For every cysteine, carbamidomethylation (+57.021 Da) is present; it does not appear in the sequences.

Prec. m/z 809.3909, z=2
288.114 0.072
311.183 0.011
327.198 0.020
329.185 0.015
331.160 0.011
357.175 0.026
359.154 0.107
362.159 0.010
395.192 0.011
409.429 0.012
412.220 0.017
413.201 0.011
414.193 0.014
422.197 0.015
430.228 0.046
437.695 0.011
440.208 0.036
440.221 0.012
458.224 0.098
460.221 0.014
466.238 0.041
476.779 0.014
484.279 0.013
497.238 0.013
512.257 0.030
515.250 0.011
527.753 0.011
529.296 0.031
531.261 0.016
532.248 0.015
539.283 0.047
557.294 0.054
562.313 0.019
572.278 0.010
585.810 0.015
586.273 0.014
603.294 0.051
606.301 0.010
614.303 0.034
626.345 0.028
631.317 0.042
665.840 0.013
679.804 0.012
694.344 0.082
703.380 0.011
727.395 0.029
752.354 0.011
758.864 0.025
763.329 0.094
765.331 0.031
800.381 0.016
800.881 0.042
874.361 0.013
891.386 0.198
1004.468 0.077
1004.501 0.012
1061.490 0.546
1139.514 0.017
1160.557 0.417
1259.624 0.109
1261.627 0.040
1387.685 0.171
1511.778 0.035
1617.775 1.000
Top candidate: TEGAVVGIQCHYQR
Match confidence: 0.50
Other contenders: TEGAVVGLQCHYQR (0.50)
I/L variants: identical fragment masses.
Precursor neutral mass: 1616.767 Da
Annotation (best match): 466.238 is y3; 603.294 is y4; 763.329 is y5; 891.386 is y6; 1004.468 is y7; 1061.490 is y8; 1160.557 is y9; 1259.624 is y10; 665.840 is y11^2; 1387.685 is y12; 694.344 is y12^2; 758.864 is y13^2; 288.114 is b3; 359.154 is b4; 458.224 is b5; 557.294 is b6; 614.303 is b7; 727.395 is b8; 586.273 is y4-NH3; 874.361 is y6-NH3; 572.278 is y9-NH3^2; 440.208 is b5-H2O; 539.283 is b6-H2O; 331.160 is a4; 430.228 is a5; 529.296 is a6; 800.381 is p-H2O^2; 800.881 is p-NH3^2; 1617.775 is p; 357.175 is internal EGAV

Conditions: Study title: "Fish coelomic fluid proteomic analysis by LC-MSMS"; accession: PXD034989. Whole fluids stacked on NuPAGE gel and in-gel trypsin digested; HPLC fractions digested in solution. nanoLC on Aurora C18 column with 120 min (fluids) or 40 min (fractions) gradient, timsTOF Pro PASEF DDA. Proteins were cut into peptides with trypsin. Measured on timsTOF Pro.